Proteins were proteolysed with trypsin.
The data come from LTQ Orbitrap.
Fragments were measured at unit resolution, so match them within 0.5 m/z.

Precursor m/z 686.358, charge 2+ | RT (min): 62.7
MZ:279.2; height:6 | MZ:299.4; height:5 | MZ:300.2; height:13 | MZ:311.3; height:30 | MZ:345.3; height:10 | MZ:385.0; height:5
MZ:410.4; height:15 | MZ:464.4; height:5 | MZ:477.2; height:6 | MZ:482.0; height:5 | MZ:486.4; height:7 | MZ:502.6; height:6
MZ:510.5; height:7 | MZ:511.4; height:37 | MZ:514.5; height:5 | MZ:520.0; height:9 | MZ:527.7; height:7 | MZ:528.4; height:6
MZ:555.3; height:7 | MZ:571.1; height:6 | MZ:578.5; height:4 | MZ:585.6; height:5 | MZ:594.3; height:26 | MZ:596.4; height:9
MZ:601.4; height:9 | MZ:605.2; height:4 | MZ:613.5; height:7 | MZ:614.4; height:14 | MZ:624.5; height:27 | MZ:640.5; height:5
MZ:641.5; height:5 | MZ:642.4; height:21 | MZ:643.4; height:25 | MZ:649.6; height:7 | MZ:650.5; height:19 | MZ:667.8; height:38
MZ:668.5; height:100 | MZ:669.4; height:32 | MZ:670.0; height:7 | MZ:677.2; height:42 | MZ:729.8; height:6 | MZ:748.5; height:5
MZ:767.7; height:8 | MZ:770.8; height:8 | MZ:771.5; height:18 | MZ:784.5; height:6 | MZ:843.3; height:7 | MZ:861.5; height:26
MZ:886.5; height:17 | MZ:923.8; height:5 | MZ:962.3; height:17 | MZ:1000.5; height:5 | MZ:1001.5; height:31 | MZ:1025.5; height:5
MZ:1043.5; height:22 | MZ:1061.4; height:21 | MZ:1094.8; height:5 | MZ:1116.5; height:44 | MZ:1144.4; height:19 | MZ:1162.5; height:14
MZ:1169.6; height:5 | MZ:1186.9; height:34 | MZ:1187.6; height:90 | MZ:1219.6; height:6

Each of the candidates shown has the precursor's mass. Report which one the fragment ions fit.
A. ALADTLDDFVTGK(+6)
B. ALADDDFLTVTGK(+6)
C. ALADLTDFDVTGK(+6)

B, which is ALADDDFLTVTGK(+6). b and y ions matched in the spectrum: 12 for A, 19 for B and 12 for C.

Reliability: 99%
What each peak is:
311.3: y3
410.4: y4
511.4: y5
624.5: y6
771.5: y7
886.5: y8
1001.5: y9
1116.5: y10
1187.6: y11
594.3: y11^2+
486.4: b5
601.4: b6
748.5: b7
861.5: b8
962.3: b9
1061.4: b10
1162.5: b11
1219.6: b12
1169.6: y11-H2O
843.3: b8-H2O
1043.5: b10-H2O
1144.4: b11-H2O
677.2: precursor-H2O^2+